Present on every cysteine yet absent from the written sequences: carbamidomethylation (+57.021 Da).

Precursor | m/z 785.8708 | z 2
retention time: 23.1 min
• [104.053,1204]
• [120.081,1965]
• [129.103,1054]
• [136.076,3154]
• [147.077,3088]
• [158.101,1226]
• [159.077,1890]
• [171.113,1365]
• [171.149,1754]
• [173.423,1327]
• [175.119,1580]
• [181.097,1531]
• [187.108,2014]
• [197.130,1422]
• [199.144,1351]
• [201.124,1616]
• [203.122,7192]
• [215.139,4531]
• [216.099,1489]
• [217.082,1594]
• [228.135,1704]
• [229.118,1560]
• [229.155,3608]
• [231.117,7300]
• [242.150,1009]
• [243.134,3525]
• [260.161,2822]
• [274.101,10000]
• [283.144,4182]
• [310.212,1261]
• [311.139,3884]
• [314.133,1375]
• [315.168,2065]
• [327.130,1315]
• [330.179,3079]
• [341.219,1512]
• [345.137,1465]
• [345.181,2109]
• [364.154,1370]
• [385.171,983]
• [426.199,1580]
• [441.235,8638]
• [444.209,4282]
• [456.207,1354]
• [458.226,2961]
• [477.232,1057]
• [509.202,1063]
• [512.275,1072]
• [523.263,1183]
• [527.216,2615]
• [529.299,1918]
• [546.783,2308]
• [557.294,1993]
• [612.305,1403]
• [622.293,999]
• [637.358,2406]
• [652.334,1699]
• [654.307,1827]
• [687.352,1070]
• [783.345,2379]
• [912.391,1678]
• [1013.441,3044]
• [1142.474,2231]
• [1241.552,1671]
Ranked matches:
#1 MVVVETEEMYNAR: 0.99
Chemical formula: C66H107N17O23S2; Mass error: +6.6 ppm; Matched intensity: 25%; Backbone bonds with an ion: 9 of 12; From protein: Large ribosomal subunit protein uL30m (At5g55140, A0A178U792); Organism: Arabidopsis thaliana; Neutral mass: 1569.727 Da
Peak identities: {"175.119": "y1", "523.263": "y4", "654.307": "y5", "783.345": "y6", "912.391": "y7", "1013.441": "y8", "1142.474": "y9", "1241.552": "y10", "231.117": "b2", "330.179": "b3", "203.122": "a2", "104.053": "immonium M", "136.076": "immonium Y"}

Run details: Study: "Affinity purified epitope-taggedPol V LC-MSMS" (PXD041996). Sample: Arabidopsis thaliana. Conditions of this sample: strain: T87 cell line; material: cultured cells; genotype: stably expressing 3xFLAG-10xHis-NRPE1 and GFP; extract: anti-FLAG affinity purified Pol V complex; medium: JPL3 medium. Digestion enzyme: trypsin. How were the spectra acquired? On Q Exactive, using HCD.